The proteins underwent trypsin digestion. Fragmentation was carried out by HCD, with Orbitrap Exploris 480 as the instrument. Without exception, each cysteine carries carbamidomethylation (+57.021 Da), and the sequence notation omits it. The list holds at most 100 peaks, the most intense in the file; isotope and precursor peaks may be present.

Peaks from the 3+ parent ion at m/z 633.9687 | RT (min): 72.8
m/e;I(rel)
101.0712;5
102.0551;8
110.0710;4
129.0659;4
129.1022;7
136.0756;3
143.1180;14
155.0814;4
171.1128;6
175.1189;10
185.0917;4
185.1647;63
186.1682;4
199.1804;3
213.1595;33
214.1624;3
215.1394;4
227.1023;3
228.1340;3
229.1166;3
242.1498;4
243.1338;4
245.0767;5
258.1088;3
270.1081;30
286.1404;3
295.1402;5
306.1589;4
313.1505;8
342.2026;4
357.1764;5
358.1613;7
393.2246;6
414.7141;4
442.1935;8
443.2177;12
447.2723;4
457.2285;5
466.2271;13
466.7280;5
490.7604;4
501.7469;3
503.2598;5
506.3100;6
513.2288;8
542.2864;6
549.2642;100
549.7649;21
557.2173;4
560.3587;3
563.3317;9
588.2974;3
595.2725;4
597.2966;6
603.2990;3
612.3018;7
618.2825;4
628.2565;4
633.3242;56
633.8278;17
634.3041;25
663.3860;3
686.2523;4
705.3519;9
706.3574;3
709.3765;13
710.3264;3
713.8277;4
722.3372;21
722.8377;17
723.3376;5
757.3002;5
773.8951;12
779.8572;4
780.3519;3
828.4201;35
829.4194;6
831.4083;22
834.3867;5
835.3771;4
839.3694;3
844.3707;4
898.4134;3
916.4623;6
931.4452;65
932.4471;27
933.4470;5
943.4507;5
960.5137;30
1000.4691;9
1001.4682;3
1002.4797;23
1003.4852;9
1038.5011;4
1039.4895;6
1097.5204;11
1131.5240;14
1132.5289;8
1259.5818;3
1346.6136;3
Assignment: VLEDPSQEAPEYVHMR
Conf.: almost certain, 99%
Modified residues: none
Chemical formula: C82H126N22O28S
Intensity explained: 44%
Cleavages seen: 14 of 15
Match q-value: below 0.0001
Residues the ladder does not order: V1-L2
Peak labels:
y1 175.1189
y2 306.1589
y3 443.2177
y4 542.2864
y5 705.3519
y6 834.3867
y7 931.4452
y7++ 466.2271
y8 1002.4797
y8++ 501.7469
y9 1131.5240
y10 1259.5818
y11 1346.6136
y12++ 722.3372
y13++ 779.8572
y14++ 844.3707
b2 213.1595
b3 342.2026
b4 457.2285
b8 898.4134
y12-NH3++ 713.8277
a2 185.1647
internal PSQ-H2O 295.1402
internal PSQ 313.1505
internal LED 358.1613
internal PSQE 442.1935
internal PSQEA 513.2288
imm Q 101.0712
imm E 102.0551
imm H 110.0710
imm Y 136.0756
a2 iso1 186.1682
b2 iso1 214.1624
y7++ iso1 466.7280
y5 iso1 706.3574
y12++ iso1 722.8377
y12++ iso2 723.3376
y13++ iso1 780.3519
y7 iso1 932.4471
y7 iso2 933.4470
y8 iso1 1003.4852
y9 iso1 1132.5289